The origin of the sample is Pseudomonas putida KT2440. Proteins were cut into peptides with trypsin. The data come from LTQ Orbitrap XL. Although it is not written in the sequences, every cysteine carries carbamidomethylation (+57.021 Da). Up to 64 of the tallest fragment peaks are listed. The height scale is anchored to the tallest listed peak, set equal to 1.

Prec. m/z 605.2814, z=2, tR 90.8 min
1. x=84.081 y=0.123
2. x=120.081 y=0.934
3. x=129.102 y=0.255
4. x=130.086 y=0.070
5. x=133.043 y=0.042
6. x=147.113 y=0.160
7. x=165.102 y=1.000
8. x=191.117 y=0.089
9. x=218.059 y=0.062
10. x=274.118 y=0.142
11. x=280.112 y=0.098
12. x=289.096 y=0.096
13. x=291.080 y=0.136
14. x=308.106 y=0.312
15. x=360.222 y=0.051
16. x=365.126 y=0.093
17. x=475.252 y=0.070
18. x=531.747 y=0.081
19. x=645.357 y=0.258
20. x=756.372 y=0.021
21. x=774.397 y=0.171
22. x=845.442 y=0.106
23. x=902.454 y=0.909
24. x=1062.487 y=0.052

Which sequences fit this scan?
FCGAEGLDNVK (confident)

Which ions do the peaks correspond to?
ion	m/z
F immonium	120.081
y9	902.454
b2	308.106
y6	645.357
y1-H2O	129.102
y7	774.397
y1	147.113
K-NH3 immonium	84.081
y8	845.442
a2	280.112
internal CGA	289.096
b3	365.126
y10++	531.747
y4	475.252
y1-NH3	130.086
internal CG	218.059
y10	1062.487
y3	360.222
C(cam) immonium	133.043